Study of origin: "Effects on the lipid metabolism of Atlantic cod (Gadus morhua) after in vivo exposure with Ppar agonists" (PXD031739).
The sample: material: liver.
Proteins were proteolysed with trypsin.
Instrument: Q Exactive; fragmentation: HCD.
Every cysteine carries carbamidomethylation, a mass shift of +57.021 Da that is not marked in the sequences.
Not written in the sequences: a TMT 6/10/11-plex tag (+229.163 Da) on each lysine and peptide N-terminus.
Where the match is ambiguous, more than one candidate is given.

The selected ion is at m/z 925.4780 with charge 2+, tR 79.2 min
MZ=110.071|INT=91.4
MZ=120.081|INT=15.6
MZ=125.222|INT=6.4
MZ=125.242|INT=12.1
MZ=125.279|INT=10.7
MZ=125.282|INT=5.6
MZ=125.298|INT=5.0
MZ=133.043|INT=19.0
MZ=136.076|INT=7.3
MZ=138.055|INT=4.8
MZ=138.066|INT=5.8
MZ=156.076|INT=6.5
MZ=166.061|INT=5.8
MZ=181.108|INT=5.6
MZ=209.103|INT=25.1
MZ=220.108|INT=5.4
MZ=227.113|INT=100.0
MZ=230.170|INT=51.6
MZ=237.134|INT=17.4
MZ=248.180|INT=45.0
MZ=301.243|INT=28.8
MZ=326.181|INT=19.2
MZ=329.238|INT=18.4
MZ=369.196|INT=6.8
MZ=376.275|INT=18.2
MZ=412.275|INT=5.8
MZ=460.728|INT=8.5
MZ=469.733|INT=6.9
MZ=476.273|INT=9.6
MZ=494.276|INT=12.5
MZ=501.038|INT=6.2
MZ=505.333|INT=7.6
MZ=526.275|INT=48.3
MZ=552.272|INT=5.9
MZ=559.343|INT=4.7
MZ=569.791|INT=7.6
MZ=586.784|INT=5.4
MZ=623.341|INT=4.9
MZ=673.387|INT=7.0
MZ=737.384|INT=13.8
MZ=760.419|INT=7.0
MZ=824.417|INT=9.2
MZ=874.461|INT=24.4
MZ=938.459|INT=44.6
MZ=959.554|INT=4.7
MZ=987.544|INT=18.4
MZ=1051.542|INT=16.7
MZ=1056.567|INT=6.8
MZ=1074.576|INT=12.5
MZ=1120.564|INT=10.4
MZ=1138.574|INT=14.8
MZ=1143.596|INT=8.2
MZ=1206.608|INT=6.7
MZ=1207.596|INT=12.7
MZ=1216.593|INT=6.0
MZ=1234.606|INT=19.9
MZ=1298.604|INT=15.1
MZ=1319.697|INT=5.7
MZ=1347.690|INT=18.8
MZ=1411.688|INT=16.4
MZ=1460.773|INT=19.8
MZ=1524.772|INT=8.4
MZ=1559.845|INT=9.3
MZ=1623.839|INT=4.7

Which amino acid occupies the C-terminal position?
Alanine, A.

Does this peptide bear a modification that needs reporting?
Yep: oxidation on M2.

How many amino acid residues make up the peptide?
The peptide is 14 residues long.

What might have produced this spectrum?
VM[+15.9949]FNSNLSCLLVHA
Conf.: 0.99

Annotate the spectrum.
imm(H) 110.071, imm(F) 120.081, imm(C(cam)) 133.043, y2-H2O 209.103, y2 227.113, tag ion 230.170, int(VH) 237.134, a1 301.243, y3 326.181, b1 329.238, b2-CH4SO 412.275, b2 476.273, b3-CH4SO 559.343, b3 623.341, b4-CH4SO 673.387, b4 737.384, b5-CH4SO 760.419, b5 824.417, b6-CH4SO 874.461, b6 938.459, b7-CH4SO 987.544, b7 1051.542, b8-CH4SO 1074.576, b8-H2O 1120.564, b8 1138.574, b9-CH4SO 1234.606, b9 1298.604, b10-CH4SO 1347.690, b10 1411.688, b11-CH4SO 1460.773, b11 1524.772, b12-CH4SO 1559.845, b12 1623.839

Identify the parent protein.
Histamine N-methyltransferase (HNMT, A0A8C4YUW5), residues 278 to 291.

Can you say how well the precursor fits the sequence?
With a calculated m/z of 925.4787, the error comes to -0.8 ppm.

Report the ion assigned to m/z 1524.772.
That peak, m/z 1524.772, is b11: the first 11 residues (VMFNSNLSCLL), charge 1+.

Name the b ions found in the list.
b1, b2, b3, b4, b5, b6, b7, b8, b9, b10, b11 and b12.